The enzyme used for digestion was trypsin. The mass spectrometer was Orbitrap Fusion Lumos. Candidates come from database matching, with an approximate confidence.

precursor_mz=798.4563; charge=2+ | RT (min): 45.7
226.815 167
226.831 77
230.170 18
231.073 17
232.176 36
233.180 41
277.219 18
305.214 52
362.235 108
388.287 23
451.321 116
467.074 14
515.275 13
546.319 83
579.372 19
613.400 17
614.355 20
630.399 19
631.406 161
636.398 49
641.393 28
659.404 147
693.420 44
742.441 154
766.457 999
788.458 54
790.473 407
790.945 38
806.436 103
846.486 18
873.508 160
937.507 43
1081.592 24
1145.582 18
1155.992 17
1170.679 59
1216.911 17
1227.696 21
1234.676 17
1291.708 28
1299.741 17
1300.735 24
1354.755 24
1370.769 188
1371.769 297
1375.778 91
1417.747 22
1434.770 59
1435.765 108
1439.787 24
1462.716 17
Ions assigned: 451.32: y1 +K(tmtpro) | 579.37: y2 +Q | 636.40: y3 +G | 693.42: y4 +G | 790.47: y5 +P | 937.51: y6 +M(ox) | 1234.68: y9 +PSI | 362.24: b1 +(tmtpro)-G | 546.32: b3 +PS | 659.40: b4 +I | 806.44: b5 +M(ox) | 1145.58: b9 | 873.51: y6-CH4SO | 1170.68: y9-CH4SO | 641.39: b4-H2O | 742.44: b5-CH4SO | 1081.59: b9-CH4SO | 631.41: a4 | 766.46: parent-CH4SO 2+ | 305.21: intact tag
Sequence: (tmtpro)-GPSIM(ox)PGGQK(tmtpro) (99%)
Modified residues: a TMTpro tag on the N-terminus, oxidation on M5 and a TMTpro tag on K10
Cleavages seen: 8 of 9
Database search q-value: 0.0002
Neutral mass: 1594.898 Da
Order not fixed by the main ion series: P2-S3